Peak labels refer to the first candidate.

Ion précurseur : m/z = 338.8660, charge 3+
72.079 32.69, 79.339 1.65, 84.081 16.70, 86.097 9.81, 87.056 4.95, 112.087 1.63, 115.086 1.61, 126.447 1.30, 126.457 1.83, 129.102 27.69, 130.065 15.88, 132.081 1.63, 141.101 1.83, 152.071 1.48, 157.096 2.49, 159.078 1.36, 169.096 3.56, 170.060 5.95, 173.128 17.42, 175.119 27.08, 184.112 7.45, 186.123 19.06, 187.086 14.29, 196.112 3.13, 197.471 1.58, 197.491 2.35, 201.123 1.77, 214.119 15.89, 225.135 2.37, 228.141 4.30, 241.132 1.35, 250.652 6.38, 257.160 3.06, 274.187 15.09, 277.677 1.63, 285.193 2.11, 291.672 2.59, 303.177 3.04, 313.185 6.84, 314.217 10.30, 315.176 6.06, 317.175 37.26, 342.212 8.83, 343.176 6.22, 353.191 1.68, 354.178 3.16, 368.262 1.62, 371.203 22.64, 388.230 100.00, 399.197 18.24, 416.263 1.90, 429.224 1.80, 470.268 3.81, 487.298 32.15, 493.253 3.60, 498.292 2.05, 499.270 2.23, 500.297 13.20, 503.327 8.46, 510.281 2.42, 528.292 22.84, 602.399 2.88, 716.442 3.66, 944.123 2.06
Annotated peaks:
175.12 y1 +R
274.19 y2 +V
388.23 y3 +N
487.30 y4 +V
186.12 b2 +GK
342.21 b4 +GV
528.29 b5 +W
371.20 b7 2+ +VN
257.16 y2-NH3
470.27 y4-NH3
169.10 b2-NH3
225.14 b3-H2O
510.28 b5-H2O
314.22 a4
500.30 a5
129.10 internal GV-CO
157.10 internal GV
214.12 internal VN
285.19 internal KGV
313.19 internal VNV
343.18 internal GVW
72.08 imm(V)
84.08 imm(K-NH3)
87.06 imm(N)
112.09 imm(R-NH3)
Likeliest peptide: GKGVWVNVR [99%]
Formula: C46H75N15O11
Matched intensity: 66%
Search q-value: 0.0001
Taxon: Sordaria macrospora

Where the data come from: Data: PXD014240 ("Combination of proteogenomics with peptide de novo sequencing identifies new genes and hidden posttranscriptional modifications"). The biological source of the sample is Sordaria macrospora. Recorded for this sample: strain: R19027 (wild type); genotype: wild type; genome: PRJNA391581; material: mycelium; time: 7 days; medium: BMM liquid medium; method: trypsin digestion, pH 8. The proteins had been digested by trypsin.